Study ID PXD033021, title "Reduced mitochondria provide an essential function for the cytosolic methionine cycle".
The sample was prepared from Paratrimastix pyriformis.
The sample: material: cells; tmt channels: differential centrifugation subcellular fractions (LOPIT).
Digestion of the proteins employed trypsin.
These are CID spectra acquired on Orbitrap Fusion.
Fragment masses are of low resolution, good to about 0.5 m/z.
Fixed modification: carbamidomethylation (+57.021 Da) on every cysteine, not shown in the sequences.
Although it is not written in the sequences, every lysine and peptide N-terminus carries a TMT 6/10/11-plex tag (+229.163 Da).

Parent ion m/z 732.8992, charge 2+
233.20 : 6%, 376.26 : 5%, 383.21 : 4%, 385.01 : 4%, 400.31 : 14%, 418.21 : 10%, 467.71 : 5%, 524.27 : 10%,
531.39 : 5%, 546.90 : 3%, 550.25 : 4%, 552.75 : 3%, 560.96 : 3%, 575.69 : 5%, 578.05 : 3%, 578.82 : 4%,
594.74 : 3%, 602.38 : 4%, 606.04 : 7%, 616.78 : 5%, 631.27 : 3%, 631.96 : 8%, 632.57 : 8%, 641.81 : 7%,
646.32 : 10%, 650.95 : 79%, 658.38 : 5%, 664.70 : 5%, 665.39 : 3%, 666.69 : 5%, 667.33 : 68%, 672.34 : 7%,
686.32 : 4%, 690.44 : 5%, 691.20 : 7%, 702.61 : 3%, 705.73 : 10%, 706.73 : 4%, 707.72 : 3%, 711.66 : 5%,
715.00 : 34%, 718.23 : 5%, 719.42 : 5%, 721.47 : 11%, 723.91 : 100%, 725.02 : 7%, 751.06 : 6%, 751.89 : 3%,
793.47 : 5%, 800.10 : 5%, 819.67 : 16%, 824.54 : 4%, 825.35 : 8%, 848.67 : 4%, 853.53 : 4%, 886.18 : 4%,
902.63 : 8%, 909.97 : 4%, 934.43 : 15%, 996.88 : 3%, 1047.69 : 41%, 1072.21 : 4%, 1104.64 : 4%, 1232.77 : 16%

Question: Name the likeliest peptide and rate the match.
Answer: SLGNAFDIGQTL
Confidence in the match: almost certain, 99%
Close rivals: none found

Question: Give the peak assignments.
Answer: 233.20: y2+; 400.31: y4-H2O+; 418.21: y4+; 531.39: y5+; 646.32: y6+; 672.34: b5+; 723.91: precursor-H2O++; 793.47: y7+; 819.67: b6+; 934.43: b7+; 1047.69: b8+; 1104.64: b9+; 1232.77: b10+

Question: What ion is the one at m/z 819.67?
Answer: The ion b6+ accounts for m/z 819.67: the first 6 residues (SLGNAF), charge 1+.

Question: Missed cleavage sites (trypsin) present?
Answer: The peptide contains none.

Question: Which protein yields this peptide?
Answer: methionine--tRNA ligase (PAPYR_783, A0ABQ8UUG6), residues 1365 to 1376.